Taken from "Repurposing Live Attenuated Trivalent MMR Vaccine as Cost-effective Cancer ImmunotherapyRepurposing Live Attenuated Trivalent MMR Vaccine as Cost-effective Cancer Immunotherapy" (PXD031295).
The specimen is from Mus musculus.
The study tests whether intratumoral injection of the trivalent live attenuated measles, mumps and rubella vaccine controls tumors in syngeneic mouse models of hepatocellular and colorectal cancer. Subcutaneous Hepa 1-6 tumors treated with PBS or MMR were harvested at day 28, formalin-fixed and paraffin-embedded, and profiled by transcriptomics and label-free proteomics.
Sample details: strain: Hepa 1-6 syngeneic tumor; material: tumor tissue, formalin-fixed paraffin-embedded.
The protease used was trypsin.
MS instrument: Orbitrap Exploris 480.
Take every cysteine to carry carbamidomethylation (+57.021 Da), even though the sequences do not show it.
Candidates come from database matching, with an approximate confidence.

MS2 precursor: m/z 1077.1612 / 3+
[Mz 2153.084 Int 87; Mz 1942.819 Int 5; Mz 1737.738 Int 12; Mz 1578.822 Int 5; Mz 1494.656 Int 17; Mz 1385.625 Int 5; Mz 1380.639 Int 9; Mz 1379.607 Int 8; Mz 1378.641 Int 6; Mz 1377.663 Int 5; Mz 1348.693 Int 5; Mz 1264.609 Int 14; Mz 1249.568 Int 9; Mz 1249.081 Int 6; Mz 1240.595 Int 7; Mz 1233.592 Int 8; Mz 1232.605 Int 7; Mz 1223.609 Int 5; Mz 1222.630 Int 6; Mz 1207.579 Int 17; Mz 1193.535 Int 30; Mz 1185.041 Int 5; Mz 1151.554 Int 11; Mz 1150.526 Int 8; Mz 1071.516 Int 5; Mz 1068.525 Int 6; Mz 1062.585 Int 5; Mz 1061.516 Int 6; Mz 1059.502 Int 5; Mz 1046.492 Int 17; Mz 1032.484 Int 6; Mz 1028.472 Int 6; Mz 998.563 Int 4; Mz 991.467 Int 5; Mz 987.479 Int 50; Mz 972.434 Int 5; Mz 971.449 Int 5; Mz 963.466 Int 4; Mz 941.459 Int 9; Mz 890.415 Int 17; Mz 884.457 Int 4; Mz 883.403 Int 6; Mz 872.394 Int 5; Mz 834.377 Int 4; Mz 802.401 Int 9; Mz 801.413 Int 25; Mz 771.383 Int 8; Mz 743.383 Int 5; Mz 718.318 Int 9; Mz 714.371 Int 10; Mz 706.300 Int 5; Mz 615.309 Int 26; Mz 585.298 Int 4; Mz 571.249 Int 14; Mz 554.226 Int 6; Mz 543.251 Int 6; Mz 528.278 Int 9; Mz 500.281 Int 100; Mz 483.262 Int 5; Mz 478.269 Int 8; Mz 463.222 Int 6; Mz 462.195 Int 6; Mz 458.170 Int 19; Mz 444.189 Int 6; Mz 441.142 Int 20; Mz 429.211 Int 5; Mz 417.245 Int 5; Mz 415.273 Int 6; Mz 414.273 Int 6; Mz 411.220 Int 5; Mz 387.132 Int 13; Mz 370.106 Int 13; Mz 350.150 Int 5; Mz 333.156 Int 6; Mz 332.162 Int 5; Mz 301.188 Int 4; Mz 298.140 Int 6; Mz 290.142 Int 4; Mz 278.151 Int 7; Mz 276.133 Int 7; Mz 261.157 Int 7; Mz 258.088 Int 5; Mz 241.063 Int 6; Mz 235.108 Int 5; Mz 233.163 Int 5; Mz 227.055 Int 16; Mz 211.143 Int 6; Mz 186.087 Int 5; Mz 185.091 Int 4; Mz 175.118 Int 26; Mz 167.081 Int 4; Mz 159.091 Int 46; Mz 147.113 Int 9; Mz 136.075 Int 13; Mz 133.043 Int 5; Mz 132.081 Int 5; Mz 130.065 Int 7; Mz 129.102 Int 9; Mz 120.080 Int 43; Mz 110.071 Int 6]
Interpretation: QGFEPPSFVGWFLGWDDNYWSVDPLDR
Certainty: near certain
Formula: C154H201N35O43 | Mass error: +0.0 ppm | Cleavages seen: 16 of 26 | Precursor neutral mass: 3228.462 Da
Assignments:
y(1)	175.118
y(2)	290.142
y(4)	500.281
y(5)	615.309
y(6)	714.371
y(7)	801.413
y(8)	987.479
y(10)	1264.609
y(11)	1379.607
y(12)	1494.656
y(14)	1737.738
b(2)	186.087
b(3)	333.156
b(4)	462.195
b(8)	890.415
b(10)	1046.492
y(4)-NH3	483.262
b(4)-H2O	444.189
b(8)-H2O	872.394
b(9)-H2O	971.449
b(9)-NH3	972.434
b(10)-H2O	1028.472
internal PS-H2O	167.081
internal PS	185.091
internal PL	211.143
internal FL-CO	233.163
internal SF	235.108
internal FL	261.157
internal PSF	332.162
internal YW	350.150
internal PPSF	429.211
internal PPSFV	528.278
internal PPSFVG	585.298
immonium F	120.080
immonium Y	136.075
immonium W	159.091